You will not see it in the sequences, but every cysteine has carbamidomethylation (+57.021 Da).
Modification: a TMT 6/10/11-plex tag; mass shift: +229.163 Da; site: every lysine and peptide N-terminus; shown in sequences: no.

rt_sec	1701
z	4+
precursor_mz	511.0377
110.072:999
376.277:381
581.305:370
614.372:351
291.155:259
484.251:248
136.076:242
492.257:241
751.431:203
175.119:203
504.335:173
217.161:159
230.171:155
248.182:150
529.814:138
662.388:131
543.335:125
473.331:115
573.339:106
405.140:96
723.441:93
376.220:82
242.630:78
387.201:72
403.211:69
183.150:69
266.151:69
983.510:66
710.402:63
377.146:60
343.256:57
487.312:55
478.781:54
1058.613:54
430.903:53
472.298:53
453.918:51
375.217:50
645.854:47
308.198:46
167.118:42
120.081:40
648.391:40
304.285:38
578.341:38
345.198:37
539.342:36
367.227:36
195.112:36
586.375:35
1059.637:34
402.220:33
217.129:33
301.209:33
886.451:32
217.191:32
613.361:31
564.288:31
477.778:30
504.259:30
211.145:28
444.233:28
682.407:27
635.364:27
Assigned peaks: 175.12 y(1) +R, 387.20 y(3) +PD, 484.25 y(4) +P, 242.63 y(4)++, 581.31 y(5) +P, 291.16 y(5)++, 886.45 y(8) +PAH, 983.51 y(9) +P, 492.26 y(9)++, 645.85 y(12)++ +PPL, 430.90 y(12)+++, 343.26 b(1) +L, 472.30 b(2) +E, 543.34 b(3) +A, 614.37 b(4) +A, 751.43 b(5) +H, 376.22 b(5)++, 1058.61 b(8) +PPL, 529.81 b(8)++, 578.34 b(9)++ +P, 662.39 b(11)++ +PA, 586.38 a(4), 723.44 a(5), 167.12 int PP-CO, 183.15 int PL-CO, 195.11 int PP, 211.15 int PL, 266.15 int PPA, 308.20 int PPL, 403.21 int AHPP, 573.34 int PPLPPA, 110.07 imm H, 230.17 tag ion
Ranked matches:
1. LEAAHPPLPPAHPPPDR (prob. 99%)
Modified residues: only the fixed ones
Chemical formula: C91[13C]4H146N25[15N]O24
Calculated monoisotopic mass: 2040.1108 Da
Intensity explained: 67%
Backbone bonds with an ion: 12 of 16
Species: Rattus norvegicus
Precursor neutral mass: 2040.122 Da

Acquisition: This one is from Rattus norvegicus. Recorded for this sample: material: adenohypophysis; multiplexed conditions: negative control and GnRH (gonadorelin) treated. The protease used was trypsin. For these measurements the instrument was Q Exactive HF and fragmentation was done by HCD.